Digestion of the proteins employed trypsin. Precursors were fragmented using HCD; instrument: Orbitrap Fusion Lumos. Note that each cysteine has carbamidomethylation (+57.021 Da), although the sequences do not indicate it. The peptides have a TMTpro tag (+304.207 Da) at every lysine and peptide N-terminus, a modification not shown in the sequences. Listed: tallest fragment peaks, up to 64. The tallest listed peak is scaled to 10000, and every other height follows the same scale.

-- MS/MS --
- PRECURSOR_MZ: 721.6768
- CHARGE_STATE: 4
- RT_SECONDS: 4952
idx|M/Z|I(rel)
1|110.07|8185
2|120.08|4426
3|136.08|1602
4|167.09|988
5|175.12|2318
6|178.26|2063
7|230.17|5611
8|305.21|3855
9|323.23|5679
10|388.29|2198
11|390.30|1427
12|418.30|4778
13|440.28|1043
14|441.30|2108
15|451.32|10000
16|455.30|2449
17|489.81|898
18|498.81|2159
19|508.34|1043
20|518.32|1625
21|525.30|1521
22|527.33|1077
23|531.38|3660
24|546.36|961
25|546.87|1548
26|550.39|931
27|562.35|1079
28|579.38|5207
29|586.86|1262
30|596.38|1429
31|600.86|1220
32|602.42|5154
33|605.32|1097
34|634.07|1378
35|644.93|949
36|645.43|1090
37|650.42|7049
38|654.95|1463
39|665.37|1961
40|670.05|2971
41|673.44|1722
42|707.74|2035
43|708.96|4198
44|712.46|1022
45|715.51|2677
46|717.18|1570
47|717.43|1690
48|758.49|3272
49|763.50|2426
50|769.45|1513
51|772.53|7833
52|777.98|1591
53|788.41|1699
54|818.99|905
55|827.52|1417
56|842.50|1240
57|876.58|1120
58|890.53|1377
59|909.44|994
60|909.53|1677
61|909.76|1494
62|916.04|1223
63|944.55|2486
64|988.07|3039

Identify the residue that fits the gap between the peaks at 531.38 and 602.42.
For a gap of 71.04, the match is alanine (A), with residue mass 71.04.

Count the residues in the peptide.
Length: 18 residues.

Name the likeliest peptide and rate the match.
IIALGHSGFEMDKLIAQK (0.90)

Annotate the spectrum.
y1 at 451.32, y2 at 579.38, y3 at 650.42, y4 at 763.50, y5 at 876.58, y6 2+ at 654.95, y7 2+ at 712.46, y8 2+ at 777.98, y9 2+ at 842.50, y10 2+ at 916.04, y11 2+ at 944.55, y12 2+ at 988.07, b1 at 418.30, b2 at 531.38, b3 at 602.42, b4 at 715.51, b5 at 772.53, b6 2+ at 455.30, b7 2+ at 498.81, b8 2+ at 527.33, b9 2+ at 600.86, b10 2+ at 665.37, b12 2+ at 788.41, b13 3+ at 670.05, b14 3+ at 707.74, y2-NH3 at 562.35, b7-H2O 2+ at 489.81, b8-H2O 2+ at 518.32, a1 at 390.30, p-H2O 4+ at 717.18, p-NH3 4+ at 717.43, H immonium at 110.07, F immonium at 120.08, cleaved tag at 305.21

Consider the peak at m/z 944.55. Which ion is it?
The m/z 944.55 peak is y11 2+, meaning the last 11 residues (GFEMDKLIAQK), charge 2+.

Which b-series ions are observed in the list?
b1, b2, b3, b4, b5, b6, b7, b8, b9, b10, b12, b13 and b14.

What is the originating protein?
5'-nucleotidase (Nt5e, Q61503), residues 217 to 234 (shared; other genes: 1).

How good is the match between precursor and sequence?
The m/z should be 721.6791 in theory, so the error is -3.2 ppm.